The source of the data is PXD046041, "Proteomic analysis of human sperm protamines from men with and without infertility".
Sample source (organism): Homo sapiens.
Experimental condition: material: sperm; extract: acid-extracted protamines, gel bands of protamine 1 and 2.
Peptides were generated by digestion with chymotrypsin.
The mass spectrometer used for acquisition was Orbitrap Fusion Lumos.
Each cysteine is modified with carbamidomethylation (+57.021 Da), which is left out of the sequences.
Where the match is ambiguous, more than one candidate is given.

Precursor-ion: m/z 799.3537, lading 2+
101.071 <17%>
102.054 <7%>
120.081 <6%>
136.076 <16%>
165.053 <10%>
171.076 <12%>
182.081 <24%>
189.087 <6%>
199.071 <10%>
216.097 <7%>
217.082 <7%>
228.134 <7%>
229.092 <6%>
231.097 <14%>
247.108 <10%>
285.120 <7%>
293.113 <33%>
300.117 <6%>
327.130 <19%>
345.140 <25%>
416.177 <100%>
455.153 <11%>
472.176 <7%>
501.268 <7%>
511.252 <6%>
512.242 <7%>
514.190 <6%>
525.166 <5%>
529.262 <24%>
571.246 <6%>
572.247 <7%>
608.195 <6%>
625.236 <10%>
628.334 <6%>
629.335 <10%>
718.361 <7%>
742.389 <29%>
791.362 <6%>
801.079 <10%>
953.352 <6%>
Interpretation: DTQAIVQNNDSTEY
Probability: 90%
Alternatives: none close
Molecular formula: C65H100N18O29; Precursor error: +1.6 ppm; Intensity explained: 66%; Bond coverage: 6 of 13; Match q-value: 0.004; Observed mass: 1596.693 Da
Annotated peaks: 416.177 (b4); 293.113 (y2-H2O); 345.140 (b3); 182.081 (y1); 529.262 (b5); 327.130 (b3-H2O); 101.071 (imm Q); 136.076 (imm Y); 231.097 (internal-TE); 199.071 (b2-H2O); 472.176 (internal-QNND); 501.268 (a5); 217.082 (b2); 102.054 (imm E); 228.134 (internal-VQ); 628.334 (b6); 953.352 (y8-NH3); 189.087 (a2); 511.252 (b5-H2O); 229.092 (internal-NN)